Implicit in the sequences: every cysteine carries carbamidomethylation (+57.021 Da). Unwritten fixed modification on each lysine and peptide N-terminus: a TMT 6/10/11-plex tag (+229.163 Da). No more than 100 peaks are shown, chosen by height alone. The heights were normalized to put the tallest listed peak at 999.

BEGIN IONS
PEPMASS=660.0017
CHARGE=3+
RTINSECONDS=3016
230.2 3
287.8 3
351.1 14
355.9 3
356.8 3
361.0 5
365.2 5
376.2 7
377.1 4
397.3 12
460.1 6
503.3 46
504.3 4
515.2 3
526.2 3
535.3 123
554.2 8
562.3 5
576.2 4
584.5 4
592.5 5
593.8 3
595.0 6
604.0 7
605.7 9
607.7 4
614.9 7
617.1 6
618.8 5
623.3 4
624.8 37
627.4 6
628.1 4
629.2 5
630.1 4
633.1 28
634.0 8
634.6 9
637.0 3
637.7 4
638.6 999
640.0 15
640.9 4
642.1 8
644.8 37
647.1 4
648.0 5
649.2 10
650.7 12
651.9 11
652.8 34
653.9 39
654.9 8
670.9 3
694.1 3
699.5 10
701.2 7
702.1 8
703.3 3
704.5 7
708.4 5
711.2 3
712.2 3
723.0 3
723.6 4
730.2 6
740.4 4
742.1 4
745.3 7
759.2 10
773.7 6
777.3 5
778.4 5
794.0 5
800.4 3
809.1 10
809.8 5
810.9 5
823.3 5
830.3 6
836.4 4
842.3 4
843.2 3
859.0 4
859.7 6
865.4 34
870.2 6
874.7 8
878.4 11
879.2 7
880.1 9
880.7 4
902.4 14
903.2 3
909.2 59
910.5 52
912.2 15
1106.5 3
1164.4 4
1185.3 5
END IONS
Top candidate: MAGSAFDFENM(+15.99)KR (90%)
Modifications: oxidation on M11
Elemental formula: C80[13C]8H138N20[15N]2O25S2
Explained intensity: 8%
Cleavages seen: 1 of 12
Taxon: Mus musculus
Neutral mass: 1976.983 Da
Annotated peaks: 535.3: y6++, 653.9: prec-H2O+++

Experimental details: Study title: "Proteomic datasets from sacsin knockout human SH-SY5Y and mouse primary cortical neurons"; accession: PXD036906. Origin (species): Mus musculus. Proteins were digested with trypsin. Fragmentation | CID. Fragment masses are of low resolution, good to about 0.5 m/z.